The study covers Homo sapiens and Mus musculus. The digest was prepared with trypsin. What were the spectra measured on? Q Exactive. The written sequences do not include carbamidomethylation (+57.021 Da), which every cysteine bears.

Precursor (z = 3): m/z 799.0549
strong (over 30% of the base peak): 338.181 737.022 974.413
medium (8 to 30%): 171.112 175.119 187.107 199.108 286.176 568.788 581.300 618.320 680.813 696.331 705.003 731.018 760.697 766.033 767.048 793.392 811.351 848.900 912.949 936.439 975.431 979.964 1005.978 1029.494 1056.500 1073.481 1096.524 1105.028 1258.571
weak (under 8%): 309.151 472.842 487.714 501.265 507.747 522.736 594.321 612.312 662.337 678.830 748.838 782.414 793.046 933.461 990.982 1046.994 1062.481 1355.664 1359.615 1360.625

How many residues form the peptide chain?
Peptide length = 21 residues.

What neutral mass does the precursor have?
Neutral mass = 3 × (m/z − 1.00728) = 2394.143 Da.

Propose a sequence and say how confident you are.
VSPTGEKVTHTGQVYDDKDYR
How sure: secure, 99%
Close rivals: none in contention

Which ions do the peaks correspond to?
int(PT-CO) at 171.11, y1 at 175.12, b2 at 187.11, int(PT) at 199.11, y2 at 338.18, y7^2+ at 487.71, y4 at 581.30, y5 at 696.33, y19^3+ at 737.02, y12^2+ at 748.84, y20^3+ at 766.03, precursor-H2O^3+ at 793.05, y6 at 811.35, y14^2+ at 848.90, y15^2+ at 912.95, y7 at 974.41, y17^2+ at 1005.98, b19^2+ at 1029.49, y18^2+ at 1056.50, y8 at 1073.48, y19-NH3^2+ at 1096.52, y19^2+ at 1105.03, y10 at 1258.57, y11 at 1359.62, y11 isotope at 1360.63